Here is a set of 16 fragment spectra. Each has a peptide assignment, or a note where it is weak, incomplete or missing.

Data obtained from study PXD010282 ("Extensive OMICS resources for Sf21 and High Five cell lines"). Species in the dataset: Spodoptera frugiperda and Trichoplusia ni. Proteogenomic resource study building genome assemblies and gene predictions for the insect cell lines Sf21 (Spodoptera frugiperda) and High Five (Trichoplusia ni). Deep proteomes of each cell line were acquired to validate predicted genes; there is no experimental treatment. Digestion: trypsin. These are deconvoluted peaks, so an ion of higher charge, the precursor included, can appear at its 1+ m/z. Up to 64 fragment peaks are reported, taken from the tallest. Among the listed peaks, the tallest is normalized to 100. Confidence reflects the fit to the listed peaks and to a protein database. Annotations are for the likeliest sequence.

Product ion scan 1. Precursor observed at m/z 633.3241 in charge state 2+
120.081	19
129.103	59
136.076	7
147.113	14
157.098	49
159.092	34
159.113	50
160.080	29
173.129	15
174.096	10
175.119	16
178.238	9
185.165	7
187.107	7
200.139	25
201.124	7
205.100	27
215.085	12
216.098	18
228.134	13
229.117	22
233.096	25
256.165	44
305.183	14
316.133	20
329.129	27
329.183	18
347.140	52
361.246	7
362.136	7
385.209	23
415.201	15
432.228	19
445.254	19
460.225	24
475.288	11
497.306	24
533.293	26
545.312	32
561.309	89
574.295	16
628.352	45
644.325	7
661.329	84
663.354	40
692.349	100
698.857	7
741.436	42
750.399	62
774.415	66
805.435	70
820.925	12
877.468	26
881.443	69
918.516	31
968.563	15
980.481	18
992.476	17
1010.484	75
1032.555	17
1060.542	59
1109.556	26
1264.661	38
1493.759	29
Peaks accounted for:
- y1, 147.113
- y5, 561.309
- y6, 692.349
- y7, 805.435
- y8, 918.516
- y9, 1032.555
- b2, 233.096
- b3, 347.140
- b4, 460.225
- y1-H2O, 129.103
- y6-CH4SO, 628.352
- y7-CH4SO, 741.436
- y9-CH4SO, 968.563
- b2-H2O, 215.085
- b3-H2O, 329.129
- a2, 205.100
- a4, 432.228
- internal PAM(ox), 316.133
- internal TNL, 329.183
- internal PAM(ox)V, 415.201
Plausible peptides:
1. MTNLIMPAM(ox)VK picked at isotope +1 (80%)
2. MTNLIM(ox)PAMVK picked at isotope +1 (5%)
The peaks do not settle the modification site.
Protein's organism: Trichoplusia ni

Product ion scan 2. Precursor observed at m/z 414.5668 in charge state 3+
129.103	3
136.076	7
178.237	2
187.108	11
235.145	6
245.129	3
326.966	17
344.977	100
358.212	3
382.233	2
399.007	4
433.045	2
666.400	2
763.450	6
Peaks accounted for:
- y5, 666.400
- y6, 763.450
- y6(2+), 382.233
- y1-H2O, 129.103
- a2, 187.108
- imm(Y), 136.076
Plausible peptides:
1. DVYVPFLMKK picked at isotope +2 (60%)

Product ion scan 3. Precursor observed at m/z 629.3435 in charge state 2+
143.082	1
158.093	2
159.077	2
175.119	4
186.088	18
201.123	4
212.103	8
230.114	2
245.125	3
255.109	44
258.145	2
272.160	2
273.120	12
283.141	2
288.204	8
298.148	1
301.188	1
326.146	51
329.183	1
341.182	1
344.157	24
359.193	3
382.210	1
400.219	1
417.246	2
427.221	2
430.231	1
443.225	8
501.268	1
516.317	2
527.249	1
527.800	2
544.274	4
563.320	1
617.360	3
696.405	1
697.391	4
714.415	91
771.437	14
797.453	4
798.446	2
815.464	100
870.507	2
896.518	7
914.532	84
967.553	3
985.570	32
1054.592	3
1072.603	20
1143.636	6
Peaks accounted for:
- y1, 175.119
- y2, 288.204
- y3, 417.246
- y4, 516.317
- y5, 617.360
- y6, 714.415
- y7, 815.464
- y8, 914.532
- y9, 985.570
- y10, 1072.603
- y11, 1143.636
- b2, 186.088
- b3, 273.120
- b4, 344.157
- b5, 443.225
- b6, 544.274
- y3-NH3, 400.219
- y6-H2O, 696.405
- y6-NH3, 697.391
- y7-H2O, 797.453
- y8-H2O, 896.518
- y9-H2O, 967.553
- y10-H2O, 1054.592
- y10-H2O(2+), 527.800
- y11-H2O(2+), 563.320
- b3-H2O, 255.109
- b4-H2O, 326.146
- a2, 158.093
- a3, 245.125
- internal AS, 159.077
- internal VT, 201.123
- internal ASA-H2O, 212.103
- internal ASA, 230.114
- internal SAV, 258.145
- internal AVT, 272.160
- internal ASAV, 329.183
- internal SAVT, 359.193
- internal PTVE, 427.221
Plausible peptides:
1. (carb)-AASAVTPTVELR (85%)
Protein's organism: Trichoplusia ni; Stretches of unproven order: none

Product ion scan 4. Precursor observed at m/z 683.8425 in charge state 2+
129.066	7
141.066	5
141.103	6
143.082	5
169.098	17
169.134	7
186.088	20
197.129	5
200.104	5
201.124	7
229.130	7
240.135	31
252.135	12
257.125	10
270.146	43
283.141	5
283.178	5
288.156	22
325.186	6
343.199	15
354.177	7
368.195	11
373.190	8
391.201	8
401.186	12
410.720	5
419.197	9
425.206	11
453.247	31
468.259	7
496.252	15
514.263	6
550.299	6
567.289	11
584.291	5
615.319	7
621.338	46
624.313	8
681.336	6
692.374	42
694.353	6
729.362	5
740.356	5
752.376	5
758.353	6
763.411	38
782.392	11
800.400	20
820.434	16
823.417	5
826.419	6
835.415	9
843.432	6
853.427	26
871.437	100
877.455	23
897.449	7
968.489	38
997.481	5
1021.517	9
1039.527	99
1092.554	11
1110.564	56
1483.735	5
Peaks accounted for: none made
Plausible peptides: unassigned

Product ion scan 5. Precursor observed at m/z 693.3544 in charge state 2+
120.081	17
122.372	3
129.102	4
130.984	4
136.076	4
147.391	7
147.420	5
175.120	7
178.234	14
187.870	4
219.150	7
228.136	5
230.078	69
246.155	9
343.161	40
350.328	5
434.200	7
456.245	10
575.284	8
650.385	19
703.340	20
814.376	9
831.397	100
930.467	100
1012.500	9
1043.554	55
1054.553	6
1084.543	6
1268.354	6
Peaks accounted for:
- y1, 175.120
- y2, 246.155
- y5, 575.284
- y6, 703.340
- y7, 831.397
- y8, 930.467
- y9, 1043.554
- b2, 230.078
- b3, 343.161
- b4, 456.245
- y7-NH3, 814.376
- internal VQ, 228.136
Plausible peptides:
1. NN(deam)LLVQQAEEAR (50%)
2. N(deam)NLLVQQAEEAR (45%)
The peaks do not settle the modification site.

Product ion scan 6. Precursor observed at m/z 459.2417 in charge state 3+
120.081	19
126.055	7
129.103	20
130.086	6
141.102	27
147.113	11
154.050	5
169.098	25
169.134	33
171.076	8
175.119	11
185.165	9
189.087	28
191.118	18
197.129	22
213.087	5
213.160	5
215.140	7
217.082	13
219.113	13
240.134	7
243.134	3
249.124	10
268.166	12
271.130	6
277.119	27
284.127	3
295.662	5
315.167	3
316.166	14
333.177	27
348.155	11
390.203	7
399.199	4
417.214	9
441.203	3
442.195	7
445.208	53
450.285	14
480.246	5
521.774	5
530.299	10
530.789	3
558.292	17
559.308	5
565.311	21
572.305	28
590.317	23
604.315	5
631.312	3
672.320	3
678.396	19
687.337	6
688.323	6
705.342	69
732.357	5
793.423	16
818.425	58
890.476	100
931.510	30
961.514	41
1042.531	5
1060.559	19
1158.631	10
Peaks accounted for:
- y1, 147.113
- y3, 333.177
- y5, 590.317
- y5(2+), 295.662
- y6, 705.342
- y7, 818.425
- y8, 931.510
- y9, 1060.559
- y10(2+), 604.315
- b2, 169.098
- b3, 316.166
- b4, 445.208
- b5, 558.292
- y1-H2O, 129.103
- y1-NH3, 130.086
- y3-H2O, 315.167
- y5-H2O, 572.305
- y6-H2O, 687.337
- y9-H2O(2+), 521.774
- a2, 141.102
- a4, 417.214
- a5, 530.299
- internal AF-CO, 191.118
- internal EI-CO, 215.140
- internal AF, 219.113
- internal EI, 243.134
- internal FE-CO, 249.124
- internal FE, 277.119
- internal AFE, 348.155
- internal FEI, 390.203
- imm(F), 120.081
Plausible peptides:
1. PAFEIIDEKGEK (99%)
Stretches of unproven order: P1-A2, E8-K9, G10-E11

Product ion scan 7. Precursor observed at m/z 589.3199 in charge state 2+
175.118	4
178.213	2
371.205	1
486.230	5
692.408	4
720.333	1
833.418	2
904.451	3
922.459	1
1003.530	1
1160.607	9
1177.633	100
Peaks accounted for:
- y1, 175.118
- y6, 692.408
- y8, 922.459
- b3, 371.205
- b4, 486.230
- b6, 720.333
- b7, 833.418
- b8, 904.451
- b9, 1003.530
- prec, 1177.633
Plausible peptides:
1. RVN(deam)DYALAVR (99%)
Stretches of unproven order: R1-V2, Y5-A6

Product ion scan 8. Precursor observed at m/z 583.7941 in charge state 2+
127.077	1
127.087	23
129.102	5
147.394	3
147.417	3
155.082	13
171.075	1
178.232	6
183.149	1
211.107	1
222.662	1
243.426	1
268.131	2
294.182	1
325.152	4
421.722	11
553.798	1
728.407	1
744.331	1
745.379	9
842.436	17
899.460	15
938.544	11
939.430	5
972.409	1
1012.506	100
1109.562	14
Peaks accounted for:
- y7, 745.379
- y8, 842.436
- y8(2+), 421.722
- y9, 899.460
- y10, 1012.506
- y11, 1109.562
- b2, 155.082
- b3, 268.131
- b4, 325.152
- a2, 127.087
- internal P(ox)G, 171.075
- internal PP(ox), 211.107
Plausible peptides:
1. GPP(ox)GPP(ox)GLTGER (40%)

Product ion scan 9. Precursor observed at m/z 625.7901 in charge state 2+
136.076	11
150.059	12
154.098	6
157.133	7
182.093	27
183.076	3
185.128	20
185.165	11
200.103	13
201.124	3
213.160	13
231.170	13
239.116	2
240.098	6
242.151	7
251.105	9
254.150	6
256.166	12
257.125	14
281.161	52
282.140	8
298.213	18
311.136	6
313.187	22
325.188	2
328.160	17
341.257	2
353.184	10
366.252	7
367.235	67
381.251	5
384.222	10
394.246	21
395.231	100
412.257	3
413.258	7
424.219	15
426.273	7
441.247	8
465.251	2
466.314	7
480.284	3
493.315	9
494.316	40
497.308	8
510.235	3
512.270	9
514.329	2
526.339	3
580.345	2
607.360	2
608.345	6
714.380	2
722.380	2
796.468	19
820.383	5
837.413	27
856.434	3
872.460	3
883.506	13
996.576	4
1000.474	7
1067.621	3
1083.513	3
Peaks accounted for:
- y1, 150.059
- y2, 251.105
- b4, 465.251
- b7, 722.380
- b8, 837.413
- b9, 1000.474
- b10-H2O, 1083.513
- a2, 201.124
- imm(Y), 136.076
Plausible peptides:
1. DIVHSGLDYTM (80%)

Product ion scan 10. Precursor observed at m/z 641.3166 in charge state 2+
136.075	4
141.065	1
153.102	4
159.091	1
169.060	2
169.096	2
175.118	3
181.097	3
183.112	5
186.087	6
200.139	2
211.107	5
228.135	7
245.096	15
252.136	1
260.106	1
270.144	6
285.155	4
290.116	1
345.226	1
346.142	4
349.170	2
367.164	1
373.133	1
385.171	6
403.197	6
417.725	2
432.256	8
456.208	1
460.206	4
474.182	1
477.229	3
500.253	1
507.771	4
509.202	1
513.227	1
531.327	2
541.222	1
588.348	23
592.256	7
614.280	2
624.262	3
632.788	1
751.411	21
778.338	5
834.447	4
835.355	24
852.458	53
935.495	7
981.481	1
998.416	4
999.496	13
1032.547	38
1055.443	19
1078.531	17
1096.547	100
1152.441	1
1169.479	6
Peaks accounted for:
- y1, 175.118
- y3, 345.226
- y4, 432.256
- y5, 531.327
- y6, 588.348
- y7, 751.411
- y8, 852.458
- y9, 999.496
- y9(2+), 500.253
- y10, 1096.547
- b2, 186.087
- y8-H2O, 834.447
- y8-H2O(2+), 417.725
- y9-CH4SO, 935.495
- y9-H2O, 981.481
- y10-CH4SO, 1032.547
- y10-H2O, 1078.531
- b2-NH3, 169.060
- internal PM(ox), 245.096
- internal PM(ox)T, 346.142
- imm(Y), 136.075
Plausible peptides:
1. ANPM(ox)TYGVSGLR (99%)
Protein's organism: Trichoplusia ni; Stretches of unproven order: A1-N2, G10-L11

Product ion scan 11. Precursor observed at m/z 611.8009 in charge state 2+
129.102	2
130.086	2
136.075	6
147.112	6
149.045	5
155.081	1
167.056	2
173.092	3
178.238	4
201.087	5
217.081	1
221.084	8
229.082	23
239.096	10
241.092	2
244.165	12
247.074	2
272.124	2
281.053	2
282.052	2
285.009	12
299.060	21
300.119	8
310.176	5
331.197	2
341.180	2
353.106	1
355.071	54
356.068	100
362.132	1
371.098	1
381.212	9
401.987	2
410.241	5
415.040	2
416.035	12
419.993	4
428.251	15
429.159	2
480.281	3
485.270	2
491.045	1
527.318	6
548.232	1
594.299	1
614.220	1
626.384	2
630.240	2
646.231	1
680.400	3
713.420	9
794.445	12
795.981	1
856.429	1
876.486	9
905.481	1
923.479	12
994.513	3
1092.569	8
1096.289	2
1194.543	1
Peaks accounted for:
- y1, 147.112
- y2, 310.176
- y3, 381.212
- y4, 480.281
- y6, 680.400
- y7, 794.445
- y8, 923.479
- y9, 994.513
- b2, 229.082
- b3, 300.119
- b4, 429.159
- b6, 630.240
- y1-H2O, 129.102
- y1-NH3, 130.086
- y8-H2O, 905.481
- a2, 201.087
- a3, 272.124
- imm(Y), 136.075
Plausible peptides:
1. (fo)-EAAENSLVAYK (90%)
Stretches of unproven order: E1-A2

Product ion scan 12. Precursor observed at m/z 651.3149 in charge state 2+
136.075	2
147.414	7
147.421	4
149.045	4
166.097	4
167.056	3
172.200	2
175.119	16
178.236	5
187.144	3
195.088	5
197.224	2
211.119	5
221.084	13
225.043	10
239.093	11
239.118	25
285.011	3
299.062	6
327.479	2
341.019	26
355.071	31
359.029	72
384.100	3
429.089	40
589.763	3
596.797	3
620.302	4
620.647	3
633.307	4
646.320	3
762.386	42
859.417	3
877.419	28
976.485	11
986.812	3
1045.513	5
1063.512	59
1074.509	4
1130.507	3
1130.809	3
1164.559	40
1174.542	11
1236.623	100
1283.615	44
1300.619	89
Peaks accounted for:
- y1, 175.119
- y6, 762.386
- y7, 877.419
- y8, 976.485
- y9, 1063.512
- y10, 1164.559
- b2, 239.118
- y7-H2O, 859.417
- y9-H2O, 1045.513
- a2, 211.119
Plausible peptides:
1. HTSVN(deam)SNSWLR (98%)
Protein's organism: Trichoplusia ni; Stretches of unproven order: S6-L10

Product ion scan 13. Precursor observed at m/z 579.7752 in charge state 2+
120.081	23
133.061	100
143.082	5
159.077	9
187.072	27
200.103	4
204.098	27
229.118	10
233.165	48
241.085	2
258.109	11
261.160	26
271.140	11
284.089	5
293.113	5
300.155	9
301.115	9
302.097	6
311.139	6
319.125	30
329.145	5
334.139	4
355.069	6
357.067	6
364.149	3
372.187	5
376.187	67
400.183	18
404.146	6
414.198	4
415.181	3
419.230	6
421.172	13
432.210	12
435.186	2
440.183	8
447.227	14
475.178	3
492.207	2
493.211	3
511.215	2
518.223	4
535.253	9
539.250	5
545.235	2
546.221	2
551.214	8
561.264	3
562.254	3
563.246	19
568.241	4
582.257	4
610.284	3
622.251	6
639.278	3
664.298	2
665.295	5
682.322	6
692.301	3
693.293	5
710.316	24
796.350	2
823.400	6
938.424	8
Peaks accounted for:
- y2, 261.160
- y4, 447.227
- b2, 187.072
- b4, 435.186
- b6, 563.246
- b7, 710.316
- b6-H2O, 545.235
- b7-H2O, 692.301
- a2, 159.077
- a6, 535.253
- a7, 682.322
- internal DAN, 301.115
- internal FDA, 334.139
- internal DTF, 364.149
- imm(F), 120.081
Plausible peptides:
1. ADTFAGFDANK picked at isotope +2 (60%)
2. ADFTAGFDANK picked at isotope +2 (15%)
Two adjacent residues could be the other way round.

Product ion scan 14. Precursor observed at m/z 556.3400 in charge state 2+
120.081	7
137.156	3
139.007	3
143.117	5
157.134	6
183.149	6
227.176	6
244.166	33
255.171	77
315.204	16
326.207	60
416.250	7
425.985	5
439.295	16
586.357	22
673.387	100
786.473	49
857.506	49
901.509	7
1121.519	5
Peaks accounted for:
- y2, 244.166
- y3, 315.204
- y4, 416.250
- y6, 586.357
- y7, 673.387
- y8, 786.473
- y9, 857.506
- b2, 255.171
- b3, 326.207
- b4, 439.295
- a2, 227.176
Plausible peptides:
1. (fo)-IIALSGITAPK (85%)
Protein's organism: Trichoplusia ni; Stretches of unproven order: I1-I2, G6-I7, P10-K11

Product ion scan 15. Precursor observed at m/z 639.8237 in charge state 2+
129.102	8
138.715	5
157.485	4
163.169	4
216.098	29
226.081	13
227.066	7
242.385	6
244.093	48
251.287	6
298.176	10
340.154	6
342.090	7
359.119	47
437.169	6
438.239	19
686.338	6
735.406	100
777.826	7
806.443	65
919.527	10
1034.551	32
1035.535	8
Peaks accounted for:
- y3, 438.239
- y6, 735.406
- y7, 806.443
- y8, 919.527
- y9, 1034.551
- b2, 244.093
- b3, 359.119
- y1-H2O, 129.102
- b2-H2O, 226.081
- b2-NH3, 227.066
- b3-NH3, 342.090
- a2, 216.098
- internal PTV, 298.176
Plausible peptides:
1. NEDIAPTVYQK picked at isotope +1 (99%)
Protein's organism: Trichoplusia ni; Stretches of unproven order: N1-E2, P6-V8, Y9-K11

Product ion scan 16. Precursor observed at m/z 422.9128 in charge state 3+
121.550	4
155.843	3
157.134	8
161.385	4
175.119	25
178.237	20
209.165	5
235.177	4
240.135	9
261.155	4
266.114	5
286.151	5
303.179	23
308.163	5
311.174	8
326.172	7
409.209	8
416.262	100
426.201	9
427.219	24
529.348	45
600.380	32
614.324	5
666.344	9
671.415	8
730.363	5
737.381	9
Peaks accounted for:
- y1, 175.119
- y2, 303.179
- y3, 416.262
- y4, 529.348
- y5, 600.380
- y6, 671.415
- b3, 326.172
- b4, 427.219
- b7, 666.344
- b8, 737.381
- y2-NH3, 286.151
- b3-H2O, 308.163
- b4-H2O, 409.209
- internal PAA, 240.135
- internal PAAA, 311.174
Plausible peptides:
1. DPLTPAAAILQR picked at isotope +1 (99%)
Protein's organism: Trichoplusia ni; Stretches of unproven order: D1-L3, P5-A6